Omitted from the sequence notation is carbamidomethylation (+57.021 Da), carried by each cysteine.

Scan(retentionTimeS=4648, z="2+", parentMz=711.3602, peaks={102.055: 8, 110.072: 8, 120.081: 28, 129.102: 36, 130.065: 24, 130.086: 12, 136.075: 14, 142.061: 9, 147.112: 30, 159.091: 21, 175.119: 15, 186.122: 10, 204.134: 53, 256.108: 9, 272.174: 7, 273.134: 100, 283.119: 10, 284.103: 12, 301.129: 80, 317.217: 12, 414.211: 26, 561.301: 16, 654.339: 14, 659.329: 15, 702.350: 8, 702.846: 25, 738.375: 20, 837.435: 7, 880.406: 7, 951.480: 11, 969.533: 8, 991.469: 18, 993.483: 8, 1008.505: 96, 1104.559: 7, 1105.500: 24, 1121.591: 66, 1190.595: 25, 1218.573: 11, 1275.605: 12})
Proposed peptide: NWIGNVGVENIGK plus a sodium ion in place of a proton (+21.982 Da), site not determined (prob. 90%)
Ion assignments:
a2: 273.134
y10: 1008.505
b2: 301.129
y11: 1121.591
y2: 204.134
y1-18: 129.102
y1: 147.112
b3: 414.211
precursor-17(2+): 702.846
a11: 1190.595
b10: 1105.500
Imm-W: 159.091
y7: 738.375
y11(2+): 561.301
y12(2+): 654.339
y3: 317.217
y1-17: 130.086
b12: 1275.605
b2-17: 284.103
b11: 1218.573
y9: 951.480
y2-18: 186.122
b2-18: 283.119
precursor-18(2+): 702.350
y11-17: 1104.559
y8: 837.435

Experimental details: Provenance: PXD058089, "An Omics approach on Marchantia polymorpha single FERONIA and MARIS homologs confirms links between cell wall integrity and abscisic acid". The sample material stems from Marchantia polymorpha. Recorded for this sample: run type: fraction series; material: thallus with rhizoids; pooled conditions: Tak-1, Tak-2, Mpfer-1, Mpmri-1; extract: strong cation exchange fractionation; fraction: SCX fraction 8. Peptides were generated by digestion with trypsin. Instrument = Q Exactive Plus; fragmentation = HCD.